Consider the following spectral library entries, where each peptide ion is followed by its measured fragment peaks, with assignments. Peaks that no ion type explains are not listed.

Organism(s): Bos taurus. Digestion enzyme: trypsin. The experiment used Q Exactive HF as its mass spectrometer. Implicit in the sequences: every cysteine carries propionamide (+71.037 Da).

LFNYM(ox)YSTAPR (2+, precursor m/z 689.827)
  175.119; I=1000 y1
  233.164; I=736 a2
  120.081; I=699 Imm-F
  694.353; I=499 y6
  841.385; I=360 y7
  136.076; I=334 Imm-Y
  261.160; I=315 b2
  531.286; I=298 y5
  1118.504; I=294 y9
  1004.446; I=287 y8
  1054.502; I=278 y9-CH4SO
  272.172; I=258 y2
  375.202; I=227 b3
  343.210; I=171 y3
  112.086; I=170 Imm-R-NH3
Match confidence: 0.99

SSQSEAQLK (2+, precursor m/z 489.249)
  101.071; I=1000 Imm-Q
  675.366; I=756 y6
  147.076; I=550 a2
  393.211; I=515 y7-H2O 2+
  175.071; I=378 b2
  459.292; I=301 y4
  147.113; I=289 y1
  260.197; I=242 y2
  84.045; I=242 Imm-E-H2O
  588.334; I=214 y5
  786.400; I=196 y7-NH3
  102.055; I=183 Imm-E
  216.097; I=173 internal-SQ
  129.102; I=164 y1-H2O
  157.061; I=143 b2-H2O
  803.423; I=131 y7
  416.176; I=116 internal-QSEA
  285.119; I=112 b3-H2O
  130.086; I=110 y1-NH3
  199.071; I=84 internal-SE-H2O
  388.255; I=84 y3
  371.229; I=83 y3-NH3
  84.081; I=82 Imm-K-NH3
  86.097; I=81 Imm-L/I
  437.219; I=70 y8-NH3 2+
  200.103; I=68 internal-AQ
  217.081; I=64 internal-SE
  303.130; I=59 b3
  198.087; I=56 internal-SQ-H2O
  570.323; I=47 y5-H2O
  785.409; I=47 y7-H2O
  402.216; I=39 y7 2+
  436.728; I=38 y8-H2O 2+
  370.244; I=34 y3-H2O
  288.118; I=30 internal-SEA
  242.187; I=29 y2-H2O
  480.243; I=28 prec-H2O 2+
  329.144; I=26 internal-EAQ
Match confidence: 0.99